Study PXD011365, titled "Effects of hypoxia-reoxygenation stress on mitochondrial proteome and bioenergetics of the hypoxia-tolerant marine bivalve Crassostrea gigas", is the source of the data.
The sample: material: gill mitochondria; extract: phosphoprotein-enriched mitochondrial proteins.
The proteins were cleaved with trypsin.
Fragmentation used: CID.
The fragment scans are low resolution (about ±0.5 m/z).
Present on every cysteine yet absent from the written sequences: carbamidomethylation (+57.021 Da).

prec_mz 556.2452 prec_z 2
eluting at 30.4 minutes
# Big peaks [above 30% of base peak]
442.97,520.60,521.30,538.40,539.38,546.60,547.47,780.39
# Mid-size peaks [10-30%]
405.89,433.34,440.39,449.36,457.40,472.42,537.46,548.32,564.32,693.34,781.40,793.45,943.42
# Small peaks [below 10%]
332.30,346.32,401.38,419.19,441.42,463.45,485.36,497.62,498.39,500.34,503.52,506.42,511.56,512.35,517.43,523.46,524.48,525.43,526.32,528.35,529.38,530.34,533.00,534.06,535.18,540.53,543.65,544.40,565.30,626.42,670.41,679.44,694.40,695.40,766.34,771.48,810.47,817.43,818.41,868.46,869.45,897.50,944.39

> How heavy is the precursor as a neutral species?
A neutral mass of 1110.476 Da follows from (m/z − 1.00728) × 2.

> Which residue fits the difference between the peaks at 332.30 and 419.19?
A gap of 86.89 fits serine (S), residue mass 87.03.

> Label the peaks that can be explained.
332.30 b3, 346.32 y3, 401.38 b4-H2O, 419.19 b4, 433.34 y4, 472.42 y8 2+, 520.60 y9 2+, 530.34 b5-H2O, 547.47 p-H2O 2+, 564.32 y5, 565.30 y5 M+1, 679.44 b6, 693.34 y6, 694.40 y6 M+1, 766.34 b7, 780.39 y7, 781.40 y7 M+1, 943.42 y8, 944.39 y8 M+1

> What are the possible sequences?
* APYSEMSGNR - 99%